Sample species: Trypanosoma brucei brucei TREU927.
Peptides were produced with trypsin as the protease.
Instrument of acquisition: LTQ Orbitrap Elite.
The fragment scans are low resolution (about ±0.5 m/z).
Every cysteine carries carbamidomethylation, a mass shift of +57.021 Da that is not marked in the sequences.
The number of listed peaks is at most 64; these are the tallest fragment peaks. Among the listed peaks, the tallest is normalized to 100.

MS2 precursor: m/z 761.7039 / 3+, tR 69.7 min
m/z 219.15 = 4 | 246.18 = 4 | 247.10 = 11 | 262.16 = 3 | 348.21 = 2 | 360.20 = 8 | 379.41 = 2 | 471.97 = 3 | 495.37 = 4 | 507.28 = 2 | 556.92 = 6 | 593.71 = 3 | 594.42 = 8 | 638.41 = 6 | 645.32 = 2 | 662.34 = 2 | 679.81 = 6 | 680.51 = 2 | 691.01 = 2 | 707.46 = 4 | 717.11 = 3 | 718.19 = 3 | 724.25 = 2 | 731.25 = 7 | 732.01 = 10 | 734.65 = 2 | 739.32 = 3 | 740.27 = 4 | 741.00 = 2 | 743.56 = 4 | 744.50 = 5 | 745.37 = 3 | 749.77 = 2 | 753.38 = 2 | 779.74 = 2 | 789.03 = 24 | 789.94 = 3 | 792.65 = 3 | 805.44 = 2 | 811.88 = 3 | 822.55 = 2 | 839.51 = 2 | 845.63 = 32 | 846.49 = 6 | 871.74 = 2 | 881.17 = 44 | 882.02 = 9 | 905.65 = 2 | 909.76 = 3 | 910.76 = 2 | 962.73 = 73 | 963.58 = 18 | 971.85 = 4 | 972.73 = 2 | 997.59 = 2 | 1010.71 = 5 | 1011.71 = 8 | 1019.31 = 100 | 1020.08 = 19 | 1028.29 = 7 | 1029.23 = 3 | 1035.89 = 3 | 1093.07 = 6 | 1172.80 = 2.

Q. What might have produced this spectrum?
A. VFLYALDWYVAHCGNIDAR - high, 99%

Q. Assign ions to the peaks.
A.
  219.15 a2
  246.18 y2
  247.10 b2
  360.20 b3
  507.28 y9^2
  556.92 y10^2
  594.42 b5
  638.41 y11^2
  645.32 y6
  707.46 b6
  789.03 y13^2
  805.44 y7
  845.63 y14^2
  881.17 y15^2
  962.73 y16^2
  1019.31 y17^2 or b17^2

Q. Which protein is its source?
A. Uncharacterized protein (Tb03.27C5.550, Q57ZK7), residues 252 to 270.

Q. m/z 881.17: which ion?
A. What appears at m/z 881.17 is y15^2, namely the last 15 residues (ALDWYVAHCGNIDAR), charge 2+.

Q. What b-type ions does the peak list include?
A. b2, b3, b5 and b6.

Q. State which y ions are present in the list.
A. y2, y6, y7, y9, y10, y11, y13, y14, y15 and y16.